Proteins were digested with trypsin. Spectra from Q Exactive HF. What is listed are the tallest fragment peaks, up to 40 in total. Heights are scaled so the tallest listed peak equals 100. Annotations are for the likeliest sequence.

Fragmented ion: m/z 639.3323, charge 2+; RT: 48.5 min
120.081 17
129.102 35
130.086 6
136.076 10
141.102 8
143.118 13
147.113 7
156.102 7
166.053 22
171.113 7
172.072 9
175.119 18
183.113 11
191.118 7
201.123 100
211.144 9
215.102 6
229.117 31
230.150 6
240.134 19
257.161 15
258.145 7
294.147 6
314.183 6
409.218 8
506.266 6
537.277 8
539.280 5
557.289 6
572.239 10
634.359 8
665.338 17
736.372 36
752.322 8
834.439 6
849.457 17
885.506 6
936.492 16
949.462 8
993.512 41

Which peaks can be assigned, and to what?
175.12,y1
409.22,y3
537.28,y4
665.34,y5
736.37,y6
849.46,y7
936.49,y8
993.51,y9
172.07,b3
240.13,internal LGS-H2O
258.15,internal LGS
136.08,Y immonium

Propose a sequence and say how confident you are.
  GGGLGSLAQQYAR (confidence 0.99)

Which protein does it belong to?
alcohol dehydrogenase (Aud_009648, A0A8E0R290, Aspergillus udagawae), residues 183 to 195; it is shared, with other genes numbering 4.

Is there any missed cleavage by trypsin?
Zero.